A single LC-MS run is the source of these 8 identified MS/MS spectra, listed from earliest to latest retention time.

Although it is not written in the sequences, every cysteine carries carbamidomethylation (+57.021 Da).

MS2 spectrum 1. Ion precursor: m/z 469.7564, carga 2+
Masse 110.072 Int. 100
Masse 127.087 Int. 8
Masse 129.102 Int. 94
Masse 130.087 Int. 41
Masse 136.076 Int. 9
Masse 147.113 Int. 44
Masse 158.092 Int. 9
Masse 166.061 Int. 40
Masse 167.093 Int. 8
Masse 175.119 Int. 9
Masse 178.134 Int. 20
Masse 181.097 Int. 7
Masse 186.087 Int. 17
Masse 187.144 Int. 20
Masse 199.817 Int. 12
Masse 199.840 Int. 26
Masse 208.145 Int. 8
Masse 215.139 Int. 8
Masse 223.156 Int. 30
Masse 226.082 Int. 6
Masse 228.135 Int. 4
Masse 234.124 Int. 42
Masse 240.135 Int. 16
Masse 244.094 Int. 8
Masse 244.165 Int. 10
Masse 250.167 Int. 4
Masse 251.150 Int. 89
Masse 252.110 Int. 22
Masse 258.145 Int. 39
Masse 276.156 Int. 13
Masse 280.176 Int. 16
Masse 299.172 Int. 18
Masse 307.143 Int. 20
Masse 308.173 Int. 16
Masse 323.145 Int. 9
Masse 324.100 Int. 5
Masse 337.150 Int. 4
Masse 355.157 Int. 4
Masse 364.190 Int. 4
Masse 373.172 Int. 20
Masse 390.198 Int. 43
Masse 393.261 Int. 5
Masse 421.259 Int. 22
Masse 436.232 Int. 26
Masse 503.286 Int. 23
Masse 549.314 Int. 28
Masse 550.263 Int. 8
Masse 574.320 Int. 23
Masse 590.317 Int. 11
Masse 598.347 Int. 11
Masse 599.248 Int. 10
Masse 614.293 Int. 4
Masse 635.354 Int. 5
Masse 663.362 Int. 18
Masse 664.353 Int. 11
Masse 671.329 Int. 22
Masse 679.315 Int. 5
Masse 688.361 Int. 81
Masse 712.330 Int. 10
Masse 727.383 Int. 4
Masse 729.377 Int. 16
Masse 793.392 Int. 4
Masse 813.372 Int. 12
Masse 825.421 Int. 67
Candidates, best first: {"LHNALNEK": "very strong, 99%"}
Monoisotopic mass: 937.4981 Da; Protein match: fumarate hydratase (LOC724321, A0A7M7MPS0); Observed mass: 937.498 Da
Assignments: 110.072: Imm-H | 129.102: y1-H2O | 251.150: b2 | 688.361: y6 | 825.421: y7 | 147.113: y1 | 390.198: y3 | 130.087: y1-NH3 | 258.145: y2-H2O | 223.156: a2 | 549.314: b5 | 436.232: b4 | 503.286: y4 | 574.320: y5 | 252.110: internal HN | 373.172: y3-NH3 | 663.362: b6 | 299.172: internal NAL | 186.087: internal NA | 276.156: y2 | 158.092: internal NA-CO | 323.145: internal HNA | 244.094: internal NE | 226.082: internal NE-H2O | 228.135: internal LN

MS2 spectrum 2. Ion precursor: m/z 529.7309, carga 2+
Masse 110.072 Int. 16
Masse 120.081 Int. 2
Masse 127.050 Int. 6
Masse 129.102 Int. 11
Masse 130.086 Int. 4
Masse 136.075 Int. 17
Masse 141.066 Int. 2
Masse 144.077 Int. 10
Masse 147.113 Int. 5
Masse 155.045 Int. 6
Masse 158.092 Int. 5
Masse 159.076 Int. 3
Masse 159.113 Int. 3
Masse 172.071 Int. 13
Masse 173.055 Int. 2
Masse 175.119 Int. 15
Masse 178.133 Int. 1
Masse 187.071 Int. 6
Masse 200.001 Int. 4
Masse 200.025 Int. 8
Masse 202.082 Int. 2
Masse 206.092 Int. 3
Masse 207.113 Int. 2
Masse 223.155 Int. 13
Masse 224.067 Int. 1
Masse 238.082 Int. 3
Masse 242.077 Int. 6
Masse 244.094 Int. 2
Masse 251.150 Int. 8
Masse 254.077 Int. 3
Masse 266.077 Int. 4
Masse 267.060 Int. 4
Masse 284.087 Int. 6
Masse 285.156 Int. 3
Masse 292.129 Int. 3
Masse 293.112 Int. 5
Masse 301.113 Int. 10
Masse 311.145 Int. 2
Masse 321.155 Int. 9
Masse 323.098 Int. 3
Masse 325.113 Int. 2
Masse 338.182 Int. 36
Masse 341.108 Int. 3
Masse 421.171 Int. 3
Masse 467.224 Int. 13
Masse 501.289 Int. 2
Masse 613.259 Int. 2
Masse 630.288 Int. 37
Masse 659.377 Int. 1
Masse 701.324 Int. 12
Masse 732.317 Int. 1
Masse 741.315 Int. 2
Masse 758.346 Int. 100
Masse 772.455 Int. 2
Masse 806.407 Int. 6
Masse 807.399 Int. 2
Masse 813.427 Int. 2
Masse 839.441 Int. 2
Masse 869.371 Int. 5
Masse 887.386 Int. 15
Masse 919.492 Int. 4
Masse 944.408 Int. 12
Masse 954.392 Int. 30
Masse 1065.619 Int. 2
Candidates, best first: {"NGEGAYEYR": "very strong, 99%"}
Monoisotopic mass: 1057.4465 Da; Protein match: Fasciclin-3 isoform X1 (LOC724243, A0A7M7MS10); Observed mass: 1057.447 Da
Assignments: 758.346: y6 | 630.288: y4 | 338.182: y2 | 136.075: Imm-Y | 887.386: y7 | 175.119: y1 | 172.071: b2 | 467.224: y3 | 944.408: y8 | 701.324: y5 | 144.077: a2 | 301.113: b3 | 321.155: y2-NH3 | 284.087: b3-NH3 | 187.071: internal GE | 155.045: b2-NH3 | 158.092: y1-NH3 | 293.112: internal YE | 869.371: y7-H2O | 159.076: internal GE-CO | 421.171: internal EGAY | 292.129: internal GAY | 341.108: b4-NH3 | 244.094: internal GEG | 741.315: y6-NH3 | 613.259: y4-NH3

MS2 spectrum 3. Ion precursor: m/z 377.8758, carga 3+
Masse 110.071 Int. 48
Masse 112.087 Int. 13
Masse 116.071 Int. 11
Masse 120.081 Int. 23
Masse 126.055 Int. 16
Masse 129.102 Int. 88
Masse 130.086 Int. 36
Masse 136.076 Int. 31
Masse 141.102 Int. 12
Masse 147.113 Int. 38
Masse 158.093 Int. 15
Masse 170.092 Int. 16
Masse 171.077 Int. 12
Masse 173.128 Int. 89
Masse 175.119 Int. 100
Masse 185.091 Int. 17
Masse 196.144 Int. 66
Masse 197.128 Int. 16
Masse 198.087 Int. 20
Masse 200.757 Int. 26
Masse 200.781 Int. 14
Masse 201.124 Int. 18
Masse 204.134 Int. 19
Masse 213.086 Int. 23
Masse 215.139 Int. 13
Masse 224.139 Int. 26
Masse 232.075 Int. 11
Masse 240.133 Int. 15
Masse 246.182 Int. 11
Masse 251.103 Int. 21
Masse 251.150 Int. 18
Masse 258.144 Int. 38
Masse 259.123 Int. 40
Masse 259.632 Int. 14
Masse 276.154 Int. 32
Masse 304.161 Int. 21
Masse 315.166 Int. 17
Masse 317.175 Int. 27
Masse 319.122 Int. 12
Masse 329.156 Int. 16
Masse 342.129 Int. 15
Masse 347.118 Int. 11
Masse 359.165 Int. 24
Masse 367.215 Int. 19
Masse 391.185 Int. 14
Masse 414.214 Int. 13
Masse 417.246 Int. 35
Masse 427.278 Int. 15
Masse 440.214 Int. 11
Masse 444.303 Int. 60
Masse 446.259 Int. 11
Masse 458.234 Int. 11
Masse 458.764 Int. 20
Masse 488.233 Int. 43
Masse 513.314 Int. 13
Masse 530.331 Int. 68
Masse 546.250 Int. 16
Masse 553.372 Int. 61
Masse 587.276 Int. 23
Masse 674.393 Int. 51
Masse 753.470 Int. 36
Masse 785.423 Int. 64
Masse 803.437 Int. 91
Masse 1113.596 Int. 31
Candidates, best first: {"QSIETEIRR": "very strong, 99%"}
Monoisotopic mass: 1130.6044 Da; Protein match: vesicle-fusing ATPase (409377, A0A7M7GVC8); Observed mass: 1130.606 Da
Assignments: 175.119: y1 | 803.437: y6 | 785.423: y6-H2O | 444.303: y3 | 674.393: y5 | 198.087: b2-H2O | 458.764: y7++ | 158.093: y1-NH3 | 427.278: y3-NH3 | 112.087: Imm-R-NH3 | 440.214: b4-H2O

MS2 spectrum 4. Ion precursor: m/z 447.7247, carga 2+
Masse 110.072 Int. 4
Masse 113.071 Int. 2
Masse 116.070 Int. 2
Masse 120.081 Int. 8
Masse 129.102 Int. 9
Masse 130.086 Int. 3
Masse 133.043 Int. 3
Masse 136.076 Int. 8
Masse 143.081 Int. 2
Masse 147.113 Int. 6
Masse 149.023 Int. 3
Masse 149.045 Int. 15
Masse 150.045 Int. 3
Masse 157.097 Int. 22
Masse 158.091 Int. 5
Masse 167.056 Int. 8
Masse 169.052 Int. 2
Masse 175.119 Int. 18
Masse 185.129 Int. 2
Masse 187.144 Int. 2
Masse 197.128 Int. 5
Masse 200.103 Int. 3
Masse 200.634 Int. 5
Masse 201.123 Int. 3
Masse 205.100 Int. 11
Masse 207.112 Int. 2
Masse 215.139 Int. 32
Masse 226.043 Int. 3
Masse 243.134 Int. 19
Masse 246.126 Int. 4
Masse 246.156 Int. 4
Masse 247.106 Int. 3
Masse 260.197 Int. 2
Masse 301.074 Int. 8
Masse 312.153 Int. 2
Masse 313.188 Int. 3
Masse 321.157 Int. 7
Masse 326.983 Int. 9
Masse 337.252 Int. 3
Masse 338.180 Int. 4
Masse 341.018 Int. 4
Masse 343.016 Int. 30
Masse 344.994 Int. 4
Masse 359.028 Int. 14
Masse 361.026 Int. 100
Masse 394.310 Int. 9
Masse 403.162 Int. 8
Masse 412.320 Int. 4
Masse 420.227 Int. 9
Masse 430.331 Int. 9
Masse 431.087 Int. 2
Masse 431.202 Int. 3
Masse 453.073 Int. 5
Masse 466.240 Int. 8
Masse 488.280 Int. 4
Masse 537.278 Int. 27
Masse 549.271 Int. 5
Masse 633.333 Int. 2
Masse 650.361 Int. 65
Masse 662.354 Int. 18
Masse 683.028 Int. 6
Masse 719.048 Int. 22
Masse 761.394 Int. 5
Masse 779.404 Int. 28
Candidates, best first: {"TMLECLK": "strong, 90%"}
Monoisotopic mass: 893.4351 Da; Protein match: alanine transaminase (409196, A0A7M7GL01); Observed mass: 893.435 Da
Assignments: 662.354: y5 | 205.100: a2 | 420.227: y3 | 129.102: y1-H2O | 147.113: y1 | 549.271: y4 | 133.043: Imm-C(cam) | 130.086: y1-NH3 | 260.197: y2
Likely also present: LELAQYR [z=2] - 175.119: y1 | 243.134: b2 | 338.180: y2 | 466.240: y3 | 537.278: y4 | 650.361: y5 | 779.404: y6

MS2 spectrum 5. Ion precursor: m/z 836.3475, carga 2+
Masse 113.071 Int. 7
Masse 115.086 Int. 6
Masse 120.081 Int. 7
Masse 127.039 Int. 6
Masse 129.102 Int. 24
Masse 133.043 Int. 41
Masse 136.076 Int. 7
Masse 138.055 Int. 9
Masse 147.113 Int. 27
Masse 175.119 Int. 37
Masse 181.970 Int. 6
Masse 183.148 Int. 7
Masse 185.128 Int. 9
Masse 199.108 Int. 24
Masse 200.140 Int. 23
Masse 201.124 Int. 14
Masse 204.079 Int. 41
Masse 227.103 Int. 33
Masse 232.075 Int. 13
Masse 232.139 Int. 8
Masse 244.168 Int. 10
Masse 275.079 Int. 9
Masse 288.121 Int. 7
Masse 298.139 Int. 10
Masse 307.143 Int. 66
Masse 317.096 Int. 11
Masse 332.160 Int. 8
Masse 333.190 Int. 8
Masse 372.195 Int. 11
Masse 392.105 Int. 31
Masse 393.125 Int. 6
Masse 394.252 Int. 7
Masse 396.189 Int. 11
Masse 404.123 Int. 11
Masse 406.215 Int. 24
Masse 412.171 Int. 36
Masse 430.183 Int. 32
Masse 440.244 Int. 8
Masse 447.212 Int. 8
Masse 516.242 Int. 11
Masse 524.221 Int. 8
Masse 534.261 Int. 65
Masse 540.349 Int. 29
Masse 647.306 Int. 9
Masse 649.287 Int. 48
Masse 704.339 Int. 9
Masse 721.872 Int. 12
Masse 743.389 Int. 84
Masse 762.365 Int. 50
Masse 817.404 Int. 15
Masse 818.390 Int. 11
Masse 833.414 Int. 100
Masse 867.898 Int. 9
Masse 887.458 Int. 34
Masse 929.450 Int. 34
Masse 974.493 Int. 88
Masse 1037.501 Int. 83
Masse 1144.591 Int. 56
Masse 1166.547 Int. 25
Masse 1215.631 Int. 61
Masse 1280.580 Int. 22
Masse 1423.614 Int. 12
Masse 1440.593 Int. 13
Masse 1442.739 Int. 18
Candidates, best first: {"CACNEGFALDSNTGR": "very strong, 99%"}
Monoisotopic mass: 1670.6777 Da; Protein match: Fibrillin-2 (LOC724421, A0A7M7MVC3); Observed mass: 1670.680 Da
Assignments: 833.414: y8 | 1037.501: y10 | 534.261: y5 | 762.365: y7 | 649.287: y6 | 204.079: a2 | 133.043: a1 | 175.119: y1 | 392.105: b3 | 1166.547: y11 | 1280.580: y12 | 232.075: b2 | 1440.593: y13 | 1423.614: y13-NH3 | 404.123: internal CNE | 232.139: y2 | 333.190: y3 | 120.081: Imm-F

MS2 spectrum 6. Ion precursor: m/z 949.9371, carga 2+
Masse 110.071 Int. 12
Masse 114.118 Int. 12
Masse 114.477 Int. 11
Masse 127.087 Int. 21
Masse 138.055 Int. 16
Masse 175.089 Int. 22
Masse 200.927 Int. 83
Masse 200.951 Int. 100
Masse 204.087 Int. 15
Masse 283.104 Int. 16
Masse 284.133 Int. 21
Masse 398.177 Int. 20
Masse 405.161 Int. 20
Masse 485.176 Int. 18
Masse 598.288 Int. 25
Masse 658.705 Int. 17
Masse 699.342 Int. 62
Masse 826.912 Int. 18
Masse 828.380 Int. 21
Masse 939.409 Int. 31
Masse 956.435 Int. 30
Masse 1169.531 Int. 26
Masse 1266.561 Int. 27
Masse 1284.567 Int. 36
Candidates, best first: {"AMQGNLDNVQETSLNHGA": "strong, 90%"}
Monoisotopic mass: 1897.8588 Da; Protein match: NPC intracellular cholesterol transporter 1 isoform X4 (LOC552375, A0A7M7GZ18); Observed mass: 1897.860 Da
Assignments: 699.342: y7 | 1284.567: y12 | 939.409: y9-NH3 | 956.435: y9 | 1266.561: y12-H2O | 1169.531: y11 | 598.288: y6 | 175.089: a2 | 828.380: y8 | 284.133: y3 | 398.177: y4 | 485.176: b5-NH3 | 110.071: Imm-H

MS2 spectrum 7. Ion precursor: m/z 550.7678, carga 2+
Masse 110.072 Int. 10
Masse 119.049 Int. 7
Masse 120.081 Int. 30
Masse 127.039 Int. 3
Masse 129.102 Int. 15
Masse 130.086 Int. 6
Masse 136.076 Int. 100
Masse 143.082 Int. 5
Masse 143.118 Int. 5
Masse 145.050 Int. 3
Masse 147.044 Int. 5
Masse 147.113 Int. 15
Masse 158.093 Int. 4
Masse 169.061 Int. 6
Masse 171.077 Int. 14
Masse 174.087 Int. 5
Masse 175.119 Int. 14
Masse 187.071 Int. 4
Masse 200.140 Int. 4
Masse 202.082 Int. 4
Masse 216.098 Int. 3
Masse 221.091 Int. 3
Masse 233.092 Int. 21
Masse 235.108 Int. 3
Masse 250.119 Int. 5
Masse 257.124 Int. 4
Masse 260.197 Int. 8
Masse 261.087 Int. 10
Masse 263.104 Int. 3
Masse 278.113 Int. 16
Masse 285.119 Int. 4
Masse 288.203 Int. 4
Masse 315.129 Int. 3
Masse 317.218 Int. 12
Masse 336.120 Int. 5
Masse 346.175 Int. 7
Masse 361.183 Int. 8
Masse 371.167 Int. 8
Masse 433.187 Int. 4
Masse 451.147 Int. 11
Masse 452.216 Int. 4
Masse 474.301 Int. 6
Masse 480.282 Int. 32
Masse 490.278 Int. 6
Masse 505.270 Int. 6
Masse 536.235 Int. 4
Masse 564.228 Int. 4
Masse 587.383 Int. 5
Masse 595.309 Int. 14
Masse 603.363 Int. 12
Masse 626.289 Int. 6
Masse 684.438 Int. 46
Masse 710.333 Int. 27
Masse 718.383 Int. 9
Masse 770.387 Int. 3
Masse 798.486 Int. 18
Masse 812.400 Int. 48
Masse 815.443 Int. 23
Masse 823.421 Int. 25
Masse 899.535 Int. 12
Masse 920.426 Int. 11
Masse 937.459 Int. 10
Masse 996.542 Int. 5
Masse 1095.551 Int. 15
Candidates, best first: {"YNIDDYGLK": "very strong, 99%"}
Monoisotopic mass: 1099.5186 Da; Protein match: Voltage-dependent anion-selective channel (551325, A0A7M7TFT7); Observed mass: 1099.521 Da
Assignments: 136.076: Imm-Y | 480.282: y4 | 710.333: y6 | 823.421: y7 | 278.113: b2 | 129.102: y1-H2O | 147.113: y1 | 595.309: y5 | 317.218: y3 | 451.147: internal DDYG | 937.459: y8 | 261.087: b2-NH3 | 260.197: y2 | 130.086: y1-NH3 | 336.120: internal DYG | 250.119: a2

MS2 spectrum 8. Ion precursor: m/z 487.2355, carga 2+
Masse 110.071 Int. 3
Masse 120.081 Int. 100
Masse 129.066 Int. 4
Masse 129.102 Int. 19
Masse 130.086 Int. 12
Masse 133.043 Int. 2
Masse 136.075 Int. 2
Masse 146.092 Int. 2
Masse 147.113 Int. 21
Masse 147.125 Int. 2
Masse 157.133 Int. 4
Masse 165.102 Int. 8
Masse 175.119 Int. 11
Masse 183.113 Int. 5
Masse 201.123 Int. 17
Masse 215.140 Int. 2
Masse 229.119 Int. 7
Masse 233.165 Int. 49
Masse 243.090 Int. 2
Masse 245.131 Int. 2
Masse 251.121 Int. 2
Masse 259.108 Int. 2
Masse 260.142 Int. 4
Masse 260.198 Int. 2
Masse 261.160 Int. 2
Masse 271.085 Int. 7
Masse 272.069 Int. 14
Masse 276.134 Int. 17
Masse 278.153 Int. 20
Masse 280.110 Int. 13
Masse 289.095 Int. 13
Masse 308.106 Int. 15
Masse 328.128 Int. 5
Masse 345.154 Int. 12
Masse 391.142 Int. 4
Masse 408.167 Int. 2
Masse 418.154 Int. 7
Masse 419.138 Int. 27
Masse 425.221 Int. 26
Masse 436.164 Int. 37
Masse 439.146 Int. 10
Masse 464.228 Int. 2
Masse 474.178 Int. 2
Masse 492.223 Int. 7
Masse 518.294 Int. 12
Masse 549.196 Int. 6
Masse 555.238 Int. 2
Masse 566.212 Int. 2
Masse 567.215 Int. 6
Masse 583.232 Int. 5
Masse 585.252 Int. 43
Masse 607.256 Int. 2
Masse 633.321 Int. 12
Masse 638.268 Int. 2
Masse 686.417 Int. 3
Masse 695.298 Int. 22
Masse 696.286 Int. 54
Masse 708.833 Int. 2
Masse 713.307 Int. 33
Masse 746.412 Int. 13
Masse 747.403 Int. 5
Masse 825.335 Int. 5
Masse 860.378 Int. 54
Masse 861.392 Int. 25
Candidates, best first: {"IFQCFMK": "very strong, 99%"}
Monoisotopic mass: 972.4561 Da; Protein match: OBP16 (Obp16, A0A8U0WQ98); Observed mass: 972.456 Da
Assignments: 120.081: Imm-F | 696.286: y5-NH3 | 860.378: y6 | 233.165: a2 | 585.252: y4 | 436.164: internal FQC | 713.307: y5 | 425.221: y3 | 147.113: y1 | 278.153: y2 | 129.102: y1-H2O | 276.134: internal FQ | 308.106: internal CF | 289.095: internal QC | 280.110: internal CF-CO | 130.086: y1-NH3 | 439.146: internal CFM | 583.232: internal FQCF | 260.142: y2-H2O | 261.160: b2 | 133.043: Imm-C(cam)

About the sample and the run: The sample material stems from Apis mellifera. The study asks why honey bees selected for royal jelly production raise far more queens, focusing on sensory differences in nurse bees. Antennal proteomes of nurse bees from unselected Italian bees and royal jelly bees (3 colonies each) were compared by label-free quantification. Protease used: trypsin. Which instrument? Q Exactive.